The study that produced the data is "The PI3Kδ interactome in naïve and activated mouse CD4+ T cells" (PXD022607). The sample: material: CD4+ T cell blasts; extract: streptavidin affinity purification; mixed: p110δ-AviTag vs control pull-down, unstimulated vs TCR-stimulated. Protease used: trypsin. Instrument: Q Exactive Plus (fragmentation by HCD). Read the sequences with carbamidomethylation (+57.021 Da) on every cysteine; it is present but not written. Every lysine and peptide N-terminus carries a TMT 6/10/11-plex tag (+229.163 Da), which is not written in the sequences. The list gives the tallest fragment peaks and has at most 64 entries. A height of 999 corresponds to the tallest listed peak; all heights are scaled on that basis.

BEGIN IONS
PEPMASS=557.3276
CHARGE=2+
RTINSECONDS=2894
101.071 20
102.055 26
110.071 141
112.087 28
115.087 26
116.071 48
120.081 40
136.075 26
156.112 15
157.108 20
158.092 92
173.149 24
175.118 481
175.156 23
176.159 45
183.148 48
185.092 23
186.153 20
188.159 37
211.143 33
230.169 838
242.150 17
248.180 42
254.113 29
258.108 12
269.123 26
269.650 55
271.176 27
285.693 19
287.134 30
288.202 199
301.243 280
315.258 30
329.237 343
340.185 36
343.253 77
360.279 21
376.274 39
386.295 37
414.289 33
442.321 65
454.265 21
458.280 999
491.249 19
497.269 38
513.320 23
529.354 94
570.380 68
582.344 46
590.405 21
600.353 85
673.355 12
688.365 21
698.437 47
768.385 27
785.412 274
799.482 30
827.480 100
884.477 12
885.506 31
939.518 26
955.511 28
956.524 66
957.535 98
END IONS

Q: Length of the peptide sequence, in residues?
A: Residue count: 8.

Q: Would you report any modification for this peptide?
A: No modification to report.

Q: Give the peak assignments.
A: y1 175.118 | y6 688.365 | y7 785.412 | b1 329.237 | b3 513.320 | b4 600.353 | y1-H2O 157.108 | y1-NH3 158.092 | y2-NH3 287.134 | y4-NH3 497.269 | y7-NH3 768.385 | b4-H2O 582.344 | a1 301.243 | int(PLE) 340.185 | E immonium 102.055 | R-NH3 immonium 112.087 | tag ion 230.169

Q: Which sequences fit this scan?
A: VPSSPLER
ID confidence: 98%

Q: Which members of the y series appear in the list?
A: y1, y6 and y7.

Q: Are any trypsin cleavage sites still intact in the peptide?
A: Count: 0.